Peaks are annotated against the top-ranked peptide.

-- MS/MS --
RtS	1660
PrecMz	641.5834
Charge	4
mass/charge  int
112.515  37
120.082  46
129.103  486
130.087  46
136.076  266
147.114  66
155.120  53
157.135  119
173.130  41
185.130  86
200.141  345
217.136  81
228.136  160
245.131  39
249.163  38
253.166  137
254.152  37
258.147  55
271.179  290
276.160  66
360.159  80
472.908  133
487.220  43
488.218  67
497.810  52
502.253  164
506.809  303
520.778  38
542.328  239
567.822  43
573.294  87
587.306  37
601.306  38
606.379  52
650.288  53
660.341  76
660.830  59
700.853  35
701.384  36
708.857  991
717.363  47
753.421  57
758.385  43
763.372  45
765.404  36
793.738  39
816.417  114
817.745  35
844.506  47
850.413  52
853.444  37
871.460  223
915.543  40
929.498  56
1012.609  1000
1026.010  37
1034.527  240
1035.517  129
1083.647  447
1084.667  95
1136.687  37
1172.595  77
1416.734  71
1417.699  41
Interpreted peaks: 147.114: y1, 276.160: y2, 502.253: y4, 573.294: y5, 701.384: y6, 816.417: y7, 929.498: y8, 1172.595: y10, 660.341: y11(2+), 1416.734: y12, 708.857: y12(2+), 472.908: y12(3+), 765.404: y13(2+), 1026.010: y18(2+), 793.738: y21(3+), 185.130: b2, 871.460: b9, 1034.527: b10, 129.103: y1-H2O, 130.087: y1-NH3, 258.147: y2-H2O, 520.778: y9-NH3(2+), 254.152: b3-H2O, 853.444: b9-H2O, 157.135: a2, 360.159: int(PFD), 488.218: int(PFDQ), 601.306: int(PFDQI), 120.082: immonium F, 136.076: immonium Y
Suggested sequence: LASLKGN(deam)GEYIPFDQIDKAPEEK
Match probability: 90%
Calculated monoisotopic mass: 2562.2853 Da
Backbone bonds with an ion: 14 of 22
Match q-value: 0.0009
Protein match: Elongation factor Tu (tuf, A0A4P6HN18)
Location: 35-57
Precursor neutral mass: 2562.304 Da

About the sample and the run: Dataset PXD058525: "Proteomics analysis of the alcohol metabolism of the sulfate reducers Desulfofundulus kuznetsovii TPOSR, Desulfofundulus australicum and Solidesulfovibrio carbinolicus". Recorded for this sample: material: cells; genotype: wild type; treatment: electron donor: ethanol; dose: 20 mM; medium: sulfate basal medium with cobalt and vitamin B12; time: mid-exponential phase. Proteolysis was carried out with trypsin. Setup: Orbitrap Exploris 480, HCD.